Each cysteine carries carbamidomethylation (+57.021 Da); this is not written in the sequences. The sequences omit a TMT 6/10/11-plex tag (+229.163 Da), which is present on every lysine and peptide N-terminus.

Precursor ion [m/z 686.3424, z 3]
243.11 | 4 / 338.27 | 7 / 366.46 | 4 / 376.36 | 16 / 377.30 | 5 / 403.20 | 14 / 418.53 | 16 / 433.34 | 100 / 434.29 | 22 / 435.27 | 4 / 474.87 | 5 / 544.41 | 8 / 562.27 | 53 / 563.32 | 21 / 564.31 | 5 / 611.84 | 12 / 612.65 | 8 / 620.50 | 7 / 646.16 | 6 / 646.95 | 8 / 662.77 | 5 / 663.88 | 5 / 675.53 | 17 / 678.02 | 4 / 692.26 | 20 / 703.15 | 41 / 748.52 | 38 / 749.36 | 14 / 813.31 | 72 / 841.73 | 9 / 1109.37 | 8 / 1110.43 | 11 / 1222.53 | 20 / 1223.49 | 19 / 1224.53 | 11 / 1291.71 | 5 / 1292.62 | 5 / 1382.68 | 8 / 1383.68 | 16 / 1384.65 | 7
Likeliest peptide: CYVPESCPCIWK
Estimated confidence: very high, 99%
Molecular formula: C86[13C]8H143N19[15N]2O24S3
Backbone bonds with an ion: 5 of 11
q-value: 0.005
Neutral mass: 2056.005 Da
Residues whose order the peaks leave open: C1-V3, P4-P8
Peak annotations:
y3++	338.27
y1	376.36
y1 iso1	377.30
y4++	418.53
y2-H2O	544.41
y2	562.27
b8++	611.84
y3	675.53
b9++	692.26
y9++	703.15
b10++	748.52
b11++	841.73
b8	1222.53
b8 iso1	1223.49
y8-NH3	1291.71
b9	1382.68

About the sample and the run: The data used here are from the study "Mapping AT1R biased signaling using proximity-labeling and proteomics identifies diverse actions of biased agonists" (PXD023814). Species sampled: Homo sapiens. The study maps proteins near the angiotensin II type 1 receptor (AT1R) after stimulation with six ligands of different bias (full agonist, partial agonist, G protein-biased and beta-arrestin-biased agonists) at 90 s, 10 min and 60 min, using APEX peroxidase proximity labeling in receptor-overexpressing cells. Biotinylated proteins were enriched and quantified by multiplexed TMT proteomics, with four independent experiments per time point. The sample: material: cells (streptavidin-enriched proximity-labeled proteins); genotype: doxycycline-inducible AT1R-APEX overexpression; extract: biotin-streptavidin enrichment; method: TMT multiplexed labeling, Orbitrap. Protease used: trypsin. How were the ions fragmented? By CID. Fragment tolerance: 0.5 m/z.